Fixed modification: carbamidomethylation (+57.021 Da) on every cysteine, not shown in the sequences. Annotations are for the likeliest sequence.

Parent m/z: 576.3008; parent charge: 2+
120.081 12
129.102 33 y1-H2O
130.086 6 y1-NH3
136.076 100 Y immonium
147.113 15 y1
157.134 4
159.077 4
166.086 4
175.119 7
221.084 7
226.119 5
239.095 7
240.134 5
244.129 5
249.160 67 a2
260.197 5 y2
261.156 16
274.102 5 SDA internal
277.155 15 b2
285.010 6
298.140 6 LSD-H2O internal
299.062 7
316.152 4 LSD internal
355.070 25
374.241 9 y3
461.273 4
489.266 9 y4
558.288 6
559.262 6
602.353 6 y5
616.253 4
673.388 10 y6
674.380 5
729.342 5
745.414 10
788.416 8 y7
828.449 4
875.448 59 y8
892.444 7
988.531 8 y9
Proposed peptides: {"YLSDAIDNIK": "almost certain"}
PTMs: none | Error: +0.0 ppm | Matched intensity: 69% | Cleavages seen: 9 of 9 | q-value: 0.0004 | From protein: Apolipoprotein A-II (apoa2, A0A8C4DAE6) | Protein positions: 124-133 | Observed mass: 1150.587 Da | Peptide ends: one end was not made by the enzyme

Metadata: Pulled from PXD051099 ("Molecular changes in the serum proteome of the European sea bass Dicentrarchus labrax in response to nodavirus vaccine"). In terms of species, the sample is from Dicentrarchus labrax. The sample: material: blood serum. Proteins were subjected to digestion with trypsin. Mass spectrometer used: Orbitrap Exploris 480.